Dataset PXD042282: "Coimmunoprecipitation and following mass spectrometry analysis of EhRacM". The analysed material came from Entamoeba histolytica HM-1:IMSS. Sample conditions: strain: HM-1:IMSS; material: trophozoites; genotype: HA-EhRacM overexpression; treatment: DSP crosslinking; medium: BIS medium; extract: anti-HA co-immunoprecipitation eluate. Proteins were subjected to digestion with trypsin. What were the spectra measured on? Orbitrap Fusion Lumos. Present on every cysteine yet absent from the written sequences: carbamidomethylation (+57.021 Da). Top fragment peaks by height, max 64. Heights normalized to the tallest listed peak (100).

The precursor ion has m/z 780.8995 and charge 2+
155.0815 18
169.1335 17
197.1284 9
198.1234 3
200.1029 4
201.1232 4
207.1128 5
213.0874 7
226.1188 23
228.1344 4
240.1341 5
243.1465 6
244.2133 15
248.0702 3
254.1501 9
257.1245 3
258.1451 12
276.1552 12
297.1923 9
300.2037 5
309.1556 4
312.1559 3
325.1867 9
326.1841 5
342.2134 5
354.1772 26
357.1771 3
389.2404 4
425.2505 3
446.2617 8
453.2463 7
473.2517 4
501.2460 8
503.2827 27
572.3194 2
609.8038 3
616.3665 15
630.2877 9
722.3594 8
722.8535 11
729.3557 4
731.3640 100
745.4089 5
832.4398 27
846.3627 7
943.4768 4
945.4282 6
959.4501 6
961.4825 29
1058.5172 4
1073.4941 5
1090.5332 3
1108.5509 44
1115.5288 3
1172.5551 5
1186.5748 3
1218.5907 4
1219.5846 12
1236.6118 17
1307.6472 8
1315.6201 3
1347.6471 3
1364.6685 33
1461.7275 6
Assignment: VPGAQFESEIGGLEK
Estimated confidence: 99%
Mods: none
Elemental formula: C69H109N17O24
Precursor error: +0.8 ppm
Share of listed intensity explained: 86%
Cleavages seen: 13 of 14
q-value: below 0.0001
Source protein: Diaphanous protein, homolog 1, putative (EHI_118260, C4LZ08)
Protein's organism: Entamoeba histolytica
Observed mass: 1559.784 Da
Peak annotations: {"PG internal": 155.0815, "a2": 169.1335, "b2": 197.1284, "AQ internal": 200.1029, "PGA internal": 226.1188, "IGG internal": 228.1344, "b3": 254.1501, "GAQ internal": 257.1245, "y2-H2O": 258.1451, "y2": 276.1552, "a4": 297.1923, "b4": 325.1867, "PGAQ internal": 354.1772, "EIGG internal": 357.1771, "y3": 389.2404, "a5": 425.2505, "y4": 446.2617, "b5": 453.2463, "PGAQF internal": 501.2460, "y5": 503.2827, "y11-H2O^2": 609.8038, "y6": 616.3665, "PGAQFE internal": 630.2877, "y14-H2O^2": 722.3594, "y14-NH3^2": 722.8535, "b7": 729.3557, "y14^2": 731.3640, "y7": 745.4089, "y8": 832.4398, "y9-H2O": 943.4768, "b9": 945.4282, "y9": 961.4825, "b10": 1058.5172, "y10-H2O": 1090.5332, "y10": 1108.5509, "b11": 1115.5288, "b12": 1172.5551, "y11-H2O": 1218.5907, "y11-NH3": 1219.5846, "y11": 1236.6118, "y12": 1307.6472, "y13-NH3": 1347.6471, "y13": 1364.6685, "y14": 1461.7275}